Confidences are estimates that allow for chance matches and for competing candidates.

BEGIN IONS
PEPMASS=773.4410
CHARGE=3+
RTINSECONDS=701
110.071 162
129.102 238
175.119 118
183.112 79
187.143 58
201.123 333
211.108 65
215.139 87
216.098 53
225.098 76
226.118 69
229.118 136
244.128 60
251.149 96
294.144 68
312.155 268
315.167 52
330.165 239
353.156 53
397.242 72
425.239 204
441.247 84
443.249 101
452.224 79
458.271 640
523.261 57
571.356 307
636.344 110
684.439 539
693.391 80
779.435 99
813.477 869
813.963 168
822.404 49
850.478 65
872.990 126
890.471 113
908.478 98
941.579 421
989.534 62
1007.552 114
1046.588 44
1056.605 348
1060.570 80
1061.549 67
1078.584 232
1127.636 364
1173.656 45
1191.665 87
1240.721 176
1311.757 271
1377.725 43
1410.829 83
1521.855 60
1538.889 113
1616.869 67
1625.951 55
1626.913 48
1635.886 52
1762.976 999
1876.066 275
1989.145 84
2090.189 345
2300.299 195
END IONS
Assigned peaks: y(1) +R = 175.119, y(4) +PSV = 458.271, y(5) +L = 571.356, y(6) +L = 684.439, y(7) +E = 813.477, y(8) +K = 941.579, y(9) +D = 1056.605, y(10) +A = 1127.636, y(11) +L = 1240.721, y(12) +A = 1311.757, y(13) +V = 1410.829, y(14) +Q = 1538.889, y(16) +HS = 1762.976, y(17) +I = 1876.066, y(18) +L = 1989.145, y(19) +T = 2090.189, b(2) +EV = 229.118, b(3) +T = 330.165, b(4) +L = 443.249, b(6) +IH = 693.391, b(8) +SQ = 908.478, b(9) +V = 1007.552, b(10) +A = 1078.584, b(11) +L = 1191.665, b(13) +AD = 1377.725, y(4)-NH3 = 441.247, y(14)-NH3 = 1521.855, y(16)-H2O^2 = 872.990, b(2)-H2O = 211.108, b(3)-H2O = 312.155, b(4)-H2O = 425.239, b(8)-H2O = 890.471, b(9)-H2O = 989.534, b(10)-H2O = 1060.570, b(10)-NH3 = 1061.549, b(11)-H2O = 1173.656, b(15)-H2O = 1616.869, a(2) = 201.123, int. TL-CO = 187.143, int. TL = 215.139, int. SQ = 216.098, int. HS = 225.098, int. DK = 244.128, int. IH = 251.149, int. SQV = 315.167, int. HSQ = 353.156, int. LPSV = 397.242, int. HSQV = 452.224, imm(H) = 110.071
ID: EVTLIHSQVALADKELLPSVR (0.99)
Modifications: none
Molecular formula: C103H176N28O32
Monoisotopic mass: 2317.3005 Da
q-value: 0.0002
Precursor neutral mass: 2317.301 Da
Order not fixed by the main ion series: E1-V2, P18-V20

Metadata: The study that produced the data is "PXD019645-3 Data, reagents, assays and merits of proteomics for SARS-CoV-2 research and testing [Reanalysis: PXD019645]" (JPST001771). Sample details: material: cells. Protein digestion was performed with trypsin. The instrument was Orbitrap Fusion Lumos.